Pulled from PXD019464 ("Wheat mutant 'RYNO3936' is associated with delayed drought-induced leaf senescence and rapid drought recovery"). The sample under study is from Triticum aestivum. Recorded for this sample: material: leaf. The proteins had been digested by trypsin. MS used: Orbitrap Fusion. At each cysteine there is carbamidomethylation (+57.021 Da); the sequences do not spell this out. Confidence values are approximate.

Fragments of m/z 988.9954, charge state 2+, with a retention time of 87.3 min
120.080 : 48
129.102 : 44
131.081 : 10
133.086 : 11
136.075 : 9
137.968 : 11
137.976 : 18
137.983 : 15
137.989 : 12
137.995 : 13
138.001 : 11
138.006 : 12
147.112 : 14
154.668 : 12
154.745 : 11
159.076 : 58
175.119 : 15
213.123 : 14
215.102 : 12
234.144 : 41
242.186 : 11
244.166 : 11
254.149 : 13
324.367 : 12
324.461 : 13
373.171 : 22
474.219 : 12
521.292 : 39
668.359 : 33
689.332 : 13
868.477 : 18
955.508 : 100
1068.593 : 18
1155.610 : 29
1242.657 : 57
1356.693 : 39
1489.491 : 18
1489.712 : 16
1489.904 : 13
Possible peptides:
  SAVDTFNSSLSSLFTSVSK: 0.99
Chemical formula: C86H137N21O32; Share of listed intensity explained: 64%; Bond coverage: 12 of 18; Source protein: Maintenance of Photosystem II under High light 2 C-terminal domain-containing protein (CFC21_099219, A0A9R1LYL0); Species: Triticum aestivum; Observed mass: 1975.976 Da; Residues the ladder does not order: S1-A2, V3-D4, S12-L13, T15-V17
Annotation: [(120.080, "F immonium"), (129.102, "y1-H2O"), (131.081, "a2"), (147.112, "y1"), (159.076, "b2"), (215.102, "internal-VD"), (234.144, "y2"), (373.171, "b4"), (474.219, "b5"), (521.292, "y5"), (668.359, "y6"), (868.477, "y8"), (955.508, "y9"), (1068.593, "y10"), (1242.657, "y12"), (1356.693, "y13")]